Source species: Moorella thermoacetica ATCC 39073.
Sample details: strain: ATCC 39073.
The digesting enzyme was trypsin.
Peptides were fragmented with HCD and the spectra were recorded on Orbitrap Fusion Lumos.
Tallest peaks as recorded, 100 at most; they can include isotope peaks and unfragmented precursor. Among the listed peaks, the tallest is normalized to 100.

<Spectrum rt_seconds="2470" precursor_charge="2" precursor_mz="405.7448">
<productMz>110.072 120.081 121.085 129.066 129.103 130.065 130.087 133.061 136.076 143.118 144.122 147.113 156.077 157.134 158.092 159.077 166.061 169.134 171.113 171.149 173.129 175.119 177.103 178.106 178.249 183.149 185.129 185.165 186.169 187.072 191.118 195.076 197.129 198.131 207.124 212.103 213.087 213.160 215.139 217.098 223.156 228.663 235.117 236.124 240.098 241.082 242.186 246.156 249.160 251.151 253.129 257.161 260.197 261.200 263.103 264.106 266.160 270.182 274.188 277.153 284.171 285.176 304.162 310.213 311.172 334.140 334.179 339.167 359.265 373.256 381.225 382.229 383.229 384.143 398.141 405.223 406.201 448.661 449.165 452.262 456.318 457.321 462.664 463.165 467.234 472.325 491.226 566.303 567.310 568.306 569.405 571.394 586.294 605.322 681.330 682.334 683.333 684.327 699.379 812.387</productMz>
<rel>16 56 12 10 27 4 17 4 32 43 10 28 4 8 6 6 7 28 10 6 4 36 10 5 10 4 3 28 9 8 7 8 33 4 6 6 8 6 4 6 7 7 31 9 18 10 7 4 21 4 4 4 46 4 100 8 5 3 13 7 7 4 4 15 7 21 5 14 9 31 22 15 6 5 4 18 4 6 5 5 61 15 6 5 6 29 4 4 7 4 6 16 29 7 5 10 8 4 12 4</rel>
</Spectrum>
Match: (pyro)-QQVVVVR, probability 90%
PTMs: cyclisation to pyroglutamate on the N-terminus | Elemental formula: C36H63N11O10 | Theoretical neutral mass: 809.4759 Da | Mass error: -1.1 ppm | Share of listed intensity explained: 14% | Cleavages seen: 5 of 6 | Stretches of unproven order: Q1-Q2
Marked peaks:
158.092: y1-NH3
175.119: y1
212.103: a2
240.098: b2
257.161: y2-NH3
274.188: y2
311.172: a3
339.167: b3
373.256: y3
472.325: y4
571.394: y5
Probably mixed in: IVGIFDNAPHK (3+, m/z 404.22): y1 147.113, b2 213.160, b3 270.182, y2 284.171, y3 381.225, y4 452.262, y5 566.303, y6 681.330